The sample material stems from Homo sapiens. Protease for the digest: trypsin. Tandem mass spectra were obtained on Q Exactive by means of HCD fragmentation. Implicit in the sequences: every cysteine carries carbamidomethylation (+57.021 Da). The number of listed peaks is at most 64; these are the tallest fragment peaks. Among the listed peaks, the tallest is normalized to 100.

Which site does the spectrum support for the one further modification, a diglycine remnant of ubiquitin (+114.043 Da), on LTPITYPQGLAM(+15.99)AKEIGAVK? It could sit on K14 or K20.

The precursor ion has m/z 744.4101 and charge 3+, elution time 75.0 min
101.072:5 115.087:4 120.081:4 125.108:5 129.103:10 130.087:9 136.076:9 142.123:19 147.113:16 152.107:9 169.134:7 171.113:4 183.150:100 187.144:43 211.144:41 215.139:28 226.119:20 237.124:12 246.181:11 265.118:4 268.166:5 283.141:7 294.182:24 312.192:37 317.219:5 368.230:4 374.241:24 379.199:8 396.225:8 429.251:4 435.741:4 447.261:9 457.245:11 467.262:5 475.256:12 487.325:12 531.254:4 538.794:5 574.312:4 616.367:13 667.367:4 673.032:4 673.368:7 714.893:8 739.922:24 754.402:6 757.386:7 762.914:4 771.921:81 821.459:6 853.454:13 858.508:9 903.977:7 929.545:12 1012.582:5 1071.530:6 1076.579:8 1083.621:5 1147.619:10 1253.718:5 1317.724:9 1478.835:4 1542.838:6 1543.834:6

The modification is placed on K14, which gives LTPITYPQGLAM(+15.99)AK(+114.04)EIGAVK. y1+ at 147.113, y4+ at 374.241 and y6+ at 616.367 will fit K14 but will not fit K20.

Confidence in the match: 99%
Ions assigned:
  147.113 y1+ +K
  246.181 y2+ +V
  317.219 y3+ +A
  374.241 y4+ +G
  487.325 y5+ +I
  616.367 y6+ +E
  858.508 y7+ +K(+114.04)
  929.545 y8+ +A
  1076.579 y9+ +M(+15.99)
  538.794 y9++
  1147.619 y10+ +A
  574.312 y10++
  1317.724 y12+ +GL
  1542.838 y14+ +PQ
  771.921 y14++
  853.454 y15++ +Y
  903.977 y16++ +T
  673.032 y18+++ +PI
  215.139 b2+ +LT
  312.192 b3+ +P
  129.103 y1-H2O+
  130.087 y1-NH3+
  1012.582 y9-CH4SO+
  1083.621 y10-CH4SO+
  1253.718 y12-CH4SO+
  1478.835 y14-CH4SO+
  739.922 y14-CH4SO++
  762.914 y14-H2O++
  821.459 y15-CH4SO++
  294.182 b3-H2O+
  187.144 a2+
  171.113 int GL
  183.150 int PI-CO
  211.144 int PI
  226.119 int PQ
  237.124 int TY-CO
  265.118 int TY
  283.141 int PQG
  396.225 int PQGL
  467.262 int PQGLA
  475.256 int PITY
  101.072 imm(Q)
  136.076 imm(Y)
  673.368 y18+++ 13C
  1543.834 y14+ 13C